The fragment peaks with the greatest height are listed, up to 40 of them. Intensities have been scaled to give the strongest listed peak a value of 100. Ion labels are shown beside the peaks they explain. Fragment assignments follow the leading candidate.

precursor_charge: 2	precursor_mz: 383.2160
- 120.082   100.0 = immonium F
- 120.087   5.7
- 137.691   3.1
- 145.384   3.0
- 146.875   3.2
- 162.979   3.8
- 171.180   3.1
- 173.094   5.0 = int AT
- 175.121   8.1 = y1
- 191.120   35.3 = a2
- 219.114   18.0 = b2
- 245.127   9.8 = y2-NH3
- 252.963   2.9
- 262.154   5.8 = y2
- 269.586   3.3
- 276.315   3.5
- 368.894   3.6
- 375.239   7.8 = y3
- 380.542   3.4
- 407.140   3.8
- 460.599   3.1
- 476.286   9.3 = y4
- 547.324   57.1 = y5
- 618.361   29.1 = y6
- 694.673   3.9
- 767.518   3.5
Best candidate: FAATISR
Confidence: 0.99
Chemical formula: C34H56N10O10 | Monoisotopic mass: 764.4181 Da | Bond coverage: 6 of 6 | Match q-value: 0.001 | Specificity: one end was not made by the enzyme | Residues the ladder does not order: none

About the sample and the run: Enzymatic digestion was performed using trypsin. The mass spectrometer used was Orbitrap Exploris 480, with HCD as the fragmentation method.